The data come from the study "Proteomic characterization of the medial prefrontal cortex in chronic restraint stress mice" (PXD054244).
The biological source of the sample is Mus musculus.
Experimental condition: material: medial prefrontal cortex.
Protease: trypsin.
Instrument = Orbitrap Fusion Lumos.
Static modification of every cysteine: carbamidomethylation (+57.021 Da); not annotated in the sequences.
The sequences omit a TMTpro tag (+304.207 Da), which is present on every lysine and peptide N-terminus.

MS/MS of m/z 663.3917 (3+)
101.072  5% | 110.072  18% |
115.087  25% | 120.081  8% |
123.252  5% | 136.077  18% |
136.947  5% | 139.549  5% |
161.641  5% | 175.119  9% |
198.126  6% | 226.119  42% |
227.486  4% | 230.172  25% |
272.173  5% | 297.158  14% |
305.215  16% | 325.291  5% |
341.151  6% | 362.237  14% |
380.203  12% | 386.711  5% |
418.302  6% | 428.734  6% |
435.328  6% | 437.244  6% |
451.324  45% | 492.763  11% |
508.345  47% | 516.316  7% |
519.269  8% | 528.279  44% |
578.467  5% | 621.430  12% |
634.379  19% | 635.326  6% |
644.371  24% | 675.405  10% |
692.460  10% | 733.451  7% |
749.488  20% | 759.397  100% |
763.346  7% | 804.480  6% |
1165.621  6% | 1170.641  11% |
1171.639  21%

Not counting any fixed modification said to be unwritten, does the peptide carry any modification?
No, none to report.

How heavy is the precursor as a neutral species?
In daltons, 1987.153, from (m/z − 1.00728) × 3.

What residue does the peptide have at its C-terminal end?
K, that is, lysine.

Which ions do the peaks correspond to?
759.397 b5 | 508.345 y2 | 451.324 y1 | 644.371 b4 | 749.488 y5 | 305.215 intact tag | 362.237 b1 | 297.158 internal PQA | 621.430 y3 | 692.460 y4 | 516.316 b3 | 101.072 imm Q

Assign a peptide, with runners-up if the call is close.
  GPGQDPQAALGALGK (confident)

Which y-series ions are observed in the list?
y1, y2, y3, y4 and y5.

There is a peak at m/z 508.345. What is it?
m/z 508.345: y2, the last 2 residues (GK), charge 1+.

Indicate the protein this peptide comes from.
Valine--tRNA ligase (Vars1, Q9Z1Q9), residues 123 to 137.

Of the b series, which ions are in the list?
b1, b3, b4 and b5.